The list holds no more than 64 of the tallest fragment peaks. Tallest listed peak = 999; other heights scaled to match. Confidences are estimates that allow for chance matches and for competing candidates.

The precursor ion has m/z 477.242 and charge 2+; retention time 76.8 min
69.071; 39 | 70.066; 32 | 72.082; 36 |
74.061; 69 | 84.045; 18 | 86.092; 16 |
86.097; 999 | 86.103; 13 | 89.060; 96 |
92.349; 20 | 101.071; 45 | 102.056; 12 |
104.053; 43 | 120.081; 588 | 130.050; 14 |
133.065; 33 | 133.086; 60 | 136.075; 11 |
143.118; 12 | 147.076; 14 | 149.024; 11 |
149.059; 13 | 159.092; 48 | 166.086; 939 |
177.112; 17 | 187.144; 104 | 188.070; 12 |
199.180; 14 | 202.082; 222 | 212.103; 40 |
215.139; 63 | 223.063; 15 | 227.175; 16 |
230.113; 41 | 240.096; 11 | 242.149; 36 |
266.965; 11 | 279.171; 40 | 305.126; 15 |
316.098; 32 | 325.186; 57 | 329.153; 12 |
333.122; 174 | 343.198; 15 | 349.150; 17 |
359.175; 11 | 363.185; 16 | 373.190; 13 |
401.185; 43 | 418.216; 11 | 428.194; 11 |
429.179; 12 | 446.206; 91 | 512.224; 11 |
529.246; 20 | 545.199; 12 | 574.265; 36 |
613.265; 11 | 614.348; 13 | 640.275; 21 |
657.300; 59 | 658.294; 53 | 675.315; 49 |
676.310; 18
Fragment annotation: 74.061 is immonium T, 84.045 is immonium Q-NH3, 86.097 is immonium L/I, 101.071 is immonium Q, 104.053 is immonium M, 120.081 is immonium F, 166.086 is y1+, 187.144 is TI-CO internal, 202.082 is b2+, 212.103 is QT-H2O internal, 215.139 is TI internal, 230.113 is QT internal, 242.149 is IQ internal, 279.171 is y2+, 305.126 is a3+, 316.098 is b3-NH3+, 325.186 is IQT-H2O internal, 333.122 is b3+, 343.198 is IQT internal, 359.175 is NMI internal, 373.190 is MIQ internal, 428.194 is b4-H2O+, 429.179 is b4-NH3+, 446.206 is b4+, 574.265 is b5+, 657.300 is b6-H2O+, 675.315 is b6+
Rank 1: SNMIQTIF - confident, 99%
Modified residues: none | Molecular formula: C42H68N10O13S | Intensity explained: 82% | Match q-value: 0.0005 | Protein: Tenascin (TNC, P24821) | Protein's organism: Homo sapiens | Precursor neutral mass: 952.469 Da | Termini: one end was not made by the enzyme | Order taken from the database: S1-N2

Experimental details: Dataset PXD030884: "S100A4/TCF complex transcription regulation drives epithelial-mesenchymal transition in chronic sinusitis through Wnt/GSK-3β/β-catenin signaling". The sample material stems from Homo sapiens. Sample conditions: material: nasal mucosa tissue; clinical group: chronic rhinosinusitis. The peptides come from proteins digested with trypsin. The mass spectrometer used was Q Exactive HF, with HCD as the fragmentation method.